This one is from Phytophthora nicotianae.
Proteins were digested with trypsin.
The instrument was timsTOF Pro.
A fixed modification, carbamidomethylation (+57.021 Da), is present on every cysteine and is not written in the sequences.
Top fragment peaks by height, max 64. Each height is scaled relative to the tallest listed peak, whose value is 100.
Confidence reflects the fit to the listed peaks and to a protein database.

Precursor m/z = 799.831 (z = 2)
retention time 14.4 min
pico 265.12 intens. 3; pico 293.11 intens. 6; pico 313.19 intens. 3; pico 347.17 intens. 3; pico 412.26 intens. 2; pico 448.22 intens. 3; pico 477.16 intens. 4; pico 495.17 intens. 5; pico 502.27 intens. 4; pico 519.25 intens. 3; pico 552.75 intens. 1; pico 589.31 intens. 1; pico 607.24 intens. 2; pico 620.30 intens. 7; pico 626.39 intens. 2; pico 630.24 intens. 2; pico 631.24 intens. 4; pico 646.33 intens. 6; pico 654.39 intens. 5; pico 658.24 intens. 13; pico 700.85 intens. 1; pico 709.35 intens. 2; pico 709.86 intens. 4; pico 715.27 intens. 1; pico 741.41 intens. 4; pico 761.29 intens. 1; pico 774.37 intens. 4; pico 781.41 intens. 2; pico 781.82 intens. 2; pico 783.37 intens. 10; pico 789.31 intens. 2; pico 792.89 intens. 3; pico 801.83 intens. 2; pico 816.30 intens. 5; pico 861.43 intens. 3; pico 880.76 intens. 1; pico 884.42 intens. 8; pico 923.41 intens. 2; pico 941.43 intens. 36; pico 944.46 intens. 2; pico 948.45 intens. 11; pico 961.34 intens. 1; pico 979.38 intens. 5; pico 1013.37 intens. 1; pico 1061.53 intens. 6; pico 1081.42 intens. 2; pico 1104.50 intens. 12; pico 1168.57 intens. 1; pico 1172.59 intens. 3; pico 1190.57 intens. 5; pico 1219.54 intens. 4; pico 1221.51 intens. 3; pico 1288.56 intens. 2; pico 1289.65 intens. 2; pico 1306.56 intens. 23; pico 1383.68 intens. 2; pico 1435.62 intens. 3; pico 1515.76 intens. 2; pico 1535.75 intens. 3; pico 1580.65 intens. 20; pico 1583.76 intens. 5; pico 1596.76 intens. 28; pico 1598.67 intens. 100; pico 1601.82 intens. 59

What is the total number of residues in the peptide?
Residues: 14.

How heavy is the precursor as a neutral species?
The m/z less the proton mass (1.00728), all multiplied by 2, is 1597.647 Da.

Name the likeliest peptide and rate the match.
YESDYGTYTATGN(deam)R
How sure: 0.95

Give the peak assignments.
347.17 y(3); 448.22 y(4); 519.25 y(5); 620.30 y(6); 783.37 y(7); 884.42 y(8); 941.43 y(9); 1104.50 y(10); 552.75 y(10)++; 1219.54 y(11); 1306.56 y(12); 1435.62 y(13); 293.11 b(2); 495.17 b(4); 658.24 b(5); 715.27 b(6); 816.30 b(7); 979.38 b(8); 923.41 y(9)-H2O; 1288.56 y(12)-H2O; 477.16 b(4)-H2O; 961.34 b(8)-H2O; 265.12 a(2); 630.24 a(5); 1598.67 precursor

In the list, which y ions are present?
y3, y4, y5, y6, y7, y8, y9, y10, y11, y12 and y13.

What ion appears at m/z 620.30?
m/z 620.30 represents y(6), namely the last 6 residues (TATGNR), charge 1+.

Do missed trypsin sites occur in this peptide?
Zero.

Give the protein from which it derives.
Uncharacterized protein (AM587_10004091, A0A0W8DUP0), residues 218 to 231; the same sequence is also encoded elsewhere (other genes: 4).